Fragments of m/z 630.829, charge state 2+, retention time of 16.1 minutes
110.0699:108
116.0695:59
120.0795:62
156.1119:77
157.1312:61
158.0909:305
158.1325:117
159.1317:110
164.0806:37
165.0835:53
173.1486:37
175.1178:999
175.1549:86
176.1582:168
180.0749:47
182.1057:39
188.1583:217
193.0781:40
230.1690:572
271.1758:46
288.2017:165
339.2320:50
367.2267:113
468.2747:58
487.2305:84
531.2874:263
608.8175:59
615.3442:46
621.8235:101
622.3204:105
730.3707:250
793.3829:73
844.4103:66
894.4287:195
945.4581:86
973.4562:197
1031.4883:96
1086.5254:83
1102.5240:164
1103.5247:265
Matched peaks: 175.1178 y1 +R, 288.2017 y2 +L, 531.2874 y4 +NE, 793.3829 y6 +FD, 894.4287 y7 +T, 367.2267 b1 +[+229.1629]-H, 468.2747 b2 +T, 615.3442 b3 +F, 730.3707 b4 +D, 844.4103 b5 +N, 973.4562 b6 +E, 487.2305 b6^2+, 1086.5254 b7 +L, 158.0909 y1-NH3, 271.1758 y2-NH3, 339.2320 a1, 945.4581 a6, 621.8235 parent-H2O^2+, 622.3204 parent-NH3^2+, 110.0699 H immonium, 120.0795 F immonium, 230.1690 tag ion
Best candidate: [+229.1629]-HTFDNELR
Confidence: confident
Modified residues: a TMT 6/10/11-plex tag on the N-terminus; Chemical formula: C52[13C]4H86N15[15N]O17; Share of listed intensity explained: 70%; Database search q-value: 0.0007; Precursor neutral mass: 1259.643 Da; Order taken from the database: none

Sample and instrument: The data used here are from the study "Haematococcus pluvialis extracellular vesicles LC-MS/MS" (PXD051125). Sample conditions: organism: Haematococcus pluvialis; material: extracellular vesicles from culture medium; treatment: high light (350 µmol/m2/s) and sodium acetate (45 mM) stress; extract: exosome protein extraction kit, tryptic peptides; method: TMT labelling, HPLC fractionation, LC-MS/MS. Enzyme used for proteolysis: trypsin.